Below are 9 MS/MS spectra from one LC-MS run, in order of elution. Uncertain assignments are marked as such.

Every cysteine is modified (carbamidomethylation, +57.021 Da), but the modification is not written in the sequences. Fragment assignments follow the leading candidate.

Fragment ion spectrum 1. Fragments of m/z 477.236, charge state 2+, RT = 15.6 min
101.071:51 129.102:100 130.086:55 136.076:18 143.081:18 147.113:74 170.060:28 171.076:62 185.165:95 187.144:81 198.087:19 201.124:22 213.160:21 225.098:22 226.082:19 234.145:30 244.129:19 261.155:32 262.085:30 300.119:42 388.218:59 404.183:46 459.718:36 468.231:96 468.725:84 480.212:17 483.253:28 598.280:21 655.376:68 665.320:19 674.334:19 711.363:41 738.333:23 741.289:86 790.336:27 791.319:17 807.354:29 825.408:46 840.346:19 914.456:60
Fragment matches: 147.113 y1, 261.155 y2, 598.280 y5, 711.363 y6, 825.408 y7, 807.354 b7, 129.102 y1-H2O, 130.086 y1-NH3, 244.129 y2-NH3, 225.098 b2-H2O, 226.082 b2-NH3, 790.336 b7-NH3, 101.071 a1, 468.231 precursor-H2O^2+, 468.725 precursor-NH3^2+
Proposed peptide: QNLDSINK, carrying a sodium ion in place of a proton (+21.982 Da) at an undetermined site 90%

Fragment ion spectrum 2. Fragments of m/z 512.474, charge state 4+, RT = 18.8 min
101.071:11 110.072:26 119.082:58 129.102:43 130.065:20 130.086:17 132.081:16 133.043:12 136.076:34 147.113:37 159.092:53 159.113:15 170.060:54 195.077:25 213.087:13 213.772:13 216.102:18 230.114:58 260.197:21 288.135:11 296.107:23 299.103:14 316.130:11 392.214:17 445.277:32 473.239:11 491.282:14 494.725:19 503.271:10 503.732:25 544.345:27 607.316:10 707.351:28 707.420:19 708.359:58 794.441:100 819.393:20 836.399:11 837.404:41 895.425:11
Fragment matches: 147.113 y1, 129.102 y1-H2O, 130.086 y1-NH3, 133.043 a1, 296.107 a2, 101.071 imm. Q, 110.072 imm. H, 136.076 imm. Y, 159.092 imm. W
Proposed peptide: CYQSVAWHDATTNNHDK 60%

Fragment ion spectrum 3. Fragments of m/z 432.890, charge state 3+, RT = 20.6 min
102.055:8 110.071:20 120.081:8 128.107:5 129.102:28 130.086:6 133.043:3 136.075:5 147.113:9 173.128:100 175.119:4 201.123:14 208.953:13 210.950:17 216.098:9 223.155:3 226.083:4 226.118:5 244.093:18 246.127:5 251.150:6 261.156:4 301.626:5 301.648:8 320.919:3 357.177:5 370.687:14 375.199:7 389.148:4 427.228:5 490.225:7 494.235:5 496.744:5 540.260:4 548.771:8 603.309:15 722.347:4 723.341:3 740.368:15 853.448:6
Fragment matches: 147.113 y1, 261.156 y2, 375.199 y3, 490.225 y4, 603.309 y5, 740.368 y6, 370.687 y6^2+, 853.448 y7, 427.228 y7^2+, 548.771 y9^2+, 201.123 b2, 129.102 y1-H2O, 130.086 y1-NH3, 723.341 y6-NH3, 173.128 a2, 216.098 internal NE-CO, 223.155 internal LH-CO, 226.083 internal NE-H2O, 244.093 internal NE, 251.150 internal LH, 357.177 internal LNE, 494.235 internal NELH, 102.055 imm. E, 110.071 imm. H
Proposed peptide: SLNELHLDNNK 99%

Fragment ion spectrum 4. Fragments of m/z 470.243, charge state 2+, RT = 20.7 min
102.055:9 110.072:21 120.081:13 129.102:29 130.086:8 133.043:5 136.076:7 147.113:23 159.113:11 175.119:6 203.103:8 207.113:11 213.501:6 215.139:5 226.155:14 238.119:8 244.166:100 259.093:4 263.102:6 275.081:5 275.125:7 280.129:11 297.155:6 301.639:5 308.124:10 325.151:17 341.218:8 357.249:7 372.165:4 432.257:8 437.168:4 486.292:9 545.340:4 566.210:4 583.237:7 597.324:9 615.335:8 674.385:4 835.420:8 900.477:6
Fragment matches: 147.113 y1, 244.166 y2, 357.249 y3, 486.292 y4, 615.335 y5, 325.151 b3, 583.237 b5, 129.102 y1-H2O, 130.086 y1-NH3, 226.155 y2-H2O, 597.324 y5-H2O, 308.124 b3-NH3, 437.168 b4-NH3, 566.210 b5-NH3, 297.155 a3, 259.093 internal EE, 102.055 imm. E
Proposed peptide: NN[Ammonia-loss]LEEIPK 35%; or N[Ammonia-loss]NLEEIPK 35%

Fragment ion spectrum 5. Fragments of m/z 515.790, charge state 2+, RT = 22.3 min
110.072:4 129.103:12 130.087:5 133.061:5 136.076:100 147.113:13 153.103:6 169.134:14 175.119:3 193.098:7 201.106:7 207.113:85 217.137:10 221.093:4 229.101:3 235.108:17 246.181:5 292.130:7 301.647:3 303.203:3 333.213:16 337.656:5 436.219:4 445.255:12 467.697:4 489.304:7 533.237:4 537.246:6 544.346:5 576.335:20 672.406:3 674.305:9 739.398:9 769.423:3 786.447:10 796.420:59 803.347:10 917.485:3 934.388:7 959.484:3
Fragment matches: 147.113 y1, 246.181 y2, 303.203 y3, 544.346 y6, 672.406 y7, 786.447 y8, 917.485 y9, 129.103 y1-H2O, 130.087 y1-NH3, 769.423 y8-NH3, 217.137 a2
Proposed peptide: LMNQGALGVK 90%

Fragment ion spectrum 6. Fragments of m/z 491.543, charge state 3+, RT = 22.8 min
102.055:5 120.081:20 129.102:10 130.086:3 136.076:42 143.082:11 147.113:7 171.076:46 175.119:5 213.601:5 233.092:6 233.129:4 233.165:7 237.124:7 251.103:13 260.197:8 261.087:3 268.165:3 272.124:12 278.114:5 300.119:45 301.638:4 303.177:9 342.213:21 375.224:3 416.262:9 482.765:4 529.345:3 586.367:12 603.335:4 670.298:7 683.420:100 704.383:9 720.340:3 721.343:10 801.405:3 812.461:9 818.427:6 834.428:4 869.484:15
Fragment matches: 147.113 y1, 670.298 y5, 129.102 y1-H2O, 130.086 y1-NH3, 261.087 b2-H2O, 251.103 a2, 102.055 imm. E, 136.076 imm. Y
Proposed peptide: DYTYPYPHECK 40%

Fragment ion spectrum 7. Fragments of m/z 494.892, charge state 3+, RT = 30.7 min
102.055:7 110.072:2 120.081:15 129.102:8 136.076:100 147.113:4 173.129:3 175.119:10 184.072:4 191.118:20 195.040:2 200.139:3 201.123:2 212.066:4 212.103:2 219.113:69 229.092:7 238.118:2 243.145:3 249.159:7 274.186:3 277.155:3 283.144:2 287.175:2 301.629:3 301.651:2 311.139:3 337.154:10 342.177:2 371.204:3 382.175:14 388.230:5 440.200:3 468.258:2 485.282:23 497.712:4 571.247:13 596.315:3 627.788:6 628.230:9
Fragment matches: 175.119 y1, 274.186 y2, 388.230 y3, 485.282 y4, 243.145 y4^2+, 497.712 y8^2+, 571.247 y9^2+, 627.788 y10^2+, 229.092 b2, 342.177 b3, 371.204 y3-NH3, 468.258 y4-NH3, 596.315 y5-H2O, 212.066 b2-NH3, 102.055 imm. E, 120.081 imm. F
Proposed peptide: NNIFDENEPNVR and a sodium ion in place of a proton (+21.982 Da), position not fixed by the fragments 90%

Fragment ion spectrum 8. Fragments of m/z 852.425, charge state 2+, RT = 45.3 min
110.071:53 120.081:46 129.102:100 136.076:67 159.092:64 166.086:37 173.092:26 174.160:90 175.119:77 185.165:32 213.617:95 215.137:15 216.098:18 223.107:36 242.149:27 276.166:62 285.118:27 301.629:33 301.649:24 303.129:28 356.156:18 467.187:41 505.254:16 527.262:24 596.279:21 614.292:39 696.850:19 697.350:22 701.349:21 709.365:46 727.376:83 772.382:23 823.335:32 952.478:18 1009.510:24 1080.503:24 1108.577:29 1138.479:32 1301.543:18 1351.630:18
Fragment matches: 166.086 y1, 223.107 y2, 527.262 b4, 614.292 b5, 727.376 b6, 952.478 b8, 1009.510 b9, 505.254 b9^2+, 1108.577 b10, 709.365 b6-H2O, 696.850 b13-H2O^2+, 215.137 a2, 285.118 internal SNT-H2O, 303.129 internal SNT, 110.071 imm. H, 120.081 imm. F, 697.350 b13-H2O^2+ isotope
Proposed peptide: LEFHSLPQGVSNTAGF 99%

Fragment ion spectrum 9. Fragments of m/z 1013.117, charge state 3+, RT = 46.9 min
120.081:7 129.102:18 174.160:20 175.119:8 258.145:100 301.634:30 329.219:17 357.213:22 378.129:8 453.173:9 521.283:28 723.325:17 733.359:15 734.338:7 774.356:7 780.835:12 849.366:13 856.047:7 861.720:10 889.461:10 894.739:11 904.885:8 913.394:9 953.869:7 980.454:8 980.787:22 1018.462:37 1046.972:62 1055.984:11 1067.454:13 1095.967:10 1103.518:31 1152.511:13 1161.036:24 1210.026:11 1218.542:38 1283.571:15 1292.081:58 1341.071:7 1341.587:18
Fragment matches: 175.119 y1, 521.283 y4, 733.359 y6, 889.461 y7, 1067.454 y17^2+, 1095.967 y18^2+, 1152.511 y19^2+, 1210.026 y20^2+, 1341.071 y22^2+, 258.145 b3, 357.213 b4, 734.338 b7, 723.325 y12-H3PO4^2+, 780.835 y13-H3PO4^2+, 849.366 y14-H3PO4^2+, 913.394 y15-H3PO4^2+, 953.869 y15-NH3^2+, 1018.462 y17-H3PO4^2+, 1046.972 y18-H3PO4^2+, 1103.518 y19-H3PO4^2+, 1161.036 y20-H3PO4^2+, 1218.542 y21-H3PO4^2+, 1292.081 y22-H3PO4^2+, 1283.571 b23-H3PO4^2+, 329.219 a4, 980.454 precursor-H3PO4^3+, 378.129 internal FDD, 120.081 imm. F, 980.787 precursor-H3PO4^3+ isotope
Proposed peptide: SGLVFDDLGPIQHDNS[Phospho]EEDRPDFQAR 90%

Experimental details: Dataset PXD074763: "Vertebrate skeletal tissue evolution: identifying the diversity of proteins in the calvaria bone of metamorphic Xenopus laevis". The sample analysed here came from Xenopus laevis. Recorded for this sample: material: calvaria bone (frontoparietal); time: stage NF60 (metamorphic tadpole). The protein sample was treated with trypsin for digestion. Acquisition: HCD on Q Exactive HF-X.